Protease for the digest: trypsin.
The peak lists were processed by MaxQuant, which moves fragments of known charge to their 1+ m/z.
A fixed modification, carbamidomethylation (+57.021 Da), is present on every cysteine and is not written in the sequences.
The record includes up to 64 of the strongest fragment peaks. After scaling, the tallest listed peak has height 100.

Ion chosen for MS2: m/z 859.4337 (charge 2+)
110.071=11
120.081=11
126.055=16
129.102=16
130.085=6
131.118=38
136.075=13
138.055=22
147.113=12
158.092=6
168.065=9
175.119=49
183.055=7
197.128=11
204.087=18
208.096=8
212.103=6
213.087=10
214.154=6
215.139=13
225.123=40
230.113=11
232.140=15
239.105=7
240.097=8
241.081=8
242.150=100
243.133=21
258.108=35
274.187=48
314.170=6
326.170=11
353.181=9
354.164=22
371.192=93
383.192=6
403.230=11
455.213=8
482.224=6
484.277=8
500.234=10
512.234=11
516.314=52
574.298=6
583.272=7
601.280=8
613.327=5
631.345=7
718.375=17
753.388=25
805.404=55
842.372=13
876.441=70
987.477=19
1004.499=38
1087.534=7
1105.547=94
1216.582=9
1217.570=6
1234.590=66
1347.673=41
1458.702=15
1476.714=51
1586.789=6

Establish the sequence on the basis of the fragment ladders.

A neutral mass of 1716.853 Da follows from the precursor at m/z 859.4337 with charge 2+.

y series, read from the C-terminus, beginning at water plus a proton (19.018):
y1 175.119: +156.101 = R
y2 274.187: +99.068 = V
y3 403.230: +129.043 = E
y4 516.314: +113.084 = L/I
y5 631.345: +115.031 = D
y6 718.375: +87.030 = S
y7 805.404: +87.029 = S
y8 876.441: +71.037 = A
y9 1004.499: +128.058 = Q
y10 1105.547: +101.048 = T
y11 1234.590: +129.043 = E
y12 1347.673: +113.083 = L/I
y13 1476.714: +129.041 = E
Beyond the last y ion, up to the whole peptide (MH+): 241.15 = a gap that may be L/I + Q (this step gives no order)

b series, N-terminal end first, starting from the mass of a proton (1.007):
b2 242.150: +241.143 = a gap that may be L/I + Q (this step gives no order)
b3 371.192: +129.042 = E
b4 484.277: +113.085 = L/I
b? 1087.534: +603.257 = an unresolved gap

Partial sequence: [241.143]ELETQASSDLEVR. Read L as L or I.

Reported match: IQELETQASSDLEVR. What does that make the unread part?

The gap of 241.143 is IQ, calculated 241.143.
The whole peptide comes to 1716.853 Da, against 1716.853 measured.

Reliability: 99%
Marked peaks:
- y1-NH3, 158.092
- y1, 175.119
- internal TQ-H2O, 212.103
- a2, 214.154
- internal EL-CO, 215.139
- b2-NH3, 225.123
- internal TQ, 230.113
- internal QE-H2O, 240.097
- b2, 242.150
- internal EL, 243.133
- internal QE, 258.108
- y2, 274.187
- b3-H2O, 353.181
- b3-NH3, 354.164
- b3, 371.192
- y3, 403.230
- b4, 484.277
- internal QELE, 500.234
- y4, 516.314
- y5, 631.345
- y6, 718.375
- y7, 805.404
- y8, 876.441
- y9-NH3, 987.477
- y9, 1004.499
- b10, 1087.534
- y10, 1105.547
- y11-H2O, 1216.582
- y11-NH3, 1217.570
- y11, 1234.590
- y12, 1347.673
- y13-H2O, 1458.702
- y13, 1476.714